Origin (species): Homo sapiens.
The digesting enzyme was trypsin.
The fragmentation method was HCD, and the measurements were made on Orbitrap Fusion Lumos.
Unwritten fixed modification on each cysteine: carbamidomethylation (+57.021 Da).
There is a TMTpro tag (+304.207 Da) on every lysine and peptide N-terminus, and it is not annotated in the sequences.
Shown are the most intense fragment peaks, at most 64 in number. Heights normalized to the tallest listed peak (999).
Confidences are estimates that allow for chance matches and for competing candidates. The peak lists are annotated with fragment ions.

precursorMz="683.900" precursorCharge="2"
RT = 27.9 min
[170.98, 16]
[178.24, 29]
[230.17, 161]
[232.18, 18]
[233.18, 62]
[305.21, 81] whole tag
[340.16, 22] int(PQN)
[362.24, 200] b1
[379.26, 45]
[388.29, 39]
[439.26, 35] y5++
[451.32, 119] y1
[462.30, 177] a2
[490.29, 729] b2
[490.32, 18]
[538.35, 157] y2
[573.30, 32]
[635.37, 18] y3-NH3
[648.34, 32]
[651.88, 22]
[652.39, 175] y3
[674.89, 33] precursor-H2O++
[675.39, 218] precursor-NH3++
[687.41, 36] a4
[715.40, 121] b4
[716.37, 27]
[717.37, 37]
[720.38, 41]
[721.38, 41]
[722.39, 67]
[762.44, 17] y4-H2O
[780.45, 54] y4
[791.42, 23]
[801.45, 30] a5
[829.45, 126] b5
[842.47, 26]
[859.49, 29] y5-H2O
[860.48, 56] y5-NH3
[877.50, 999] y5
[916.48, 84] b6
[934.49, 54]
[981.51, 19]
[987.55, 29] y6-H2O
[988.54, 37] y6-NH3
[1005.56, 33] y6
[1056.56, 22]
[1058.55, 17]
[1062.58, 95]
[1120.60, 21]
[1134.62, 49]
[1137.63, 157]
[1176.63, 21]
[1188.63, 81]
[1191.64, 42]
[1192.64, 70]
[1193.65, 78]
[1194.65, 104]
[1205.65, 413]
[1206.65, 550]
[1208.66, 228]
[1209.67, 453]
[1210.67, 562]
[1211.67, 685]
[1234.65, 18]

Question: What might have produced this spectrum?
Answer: GQPQNSK
Confidence: 0.99
Other candidates: -

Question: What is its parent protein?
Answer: NADH dehydrogenase [ubiquinone] flavoprotein 3, mitochondrial (NDUFV3, P56181), residues 44 to 50.

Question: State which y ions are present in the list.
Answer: y1, y2, y3, y4, y5 and y6.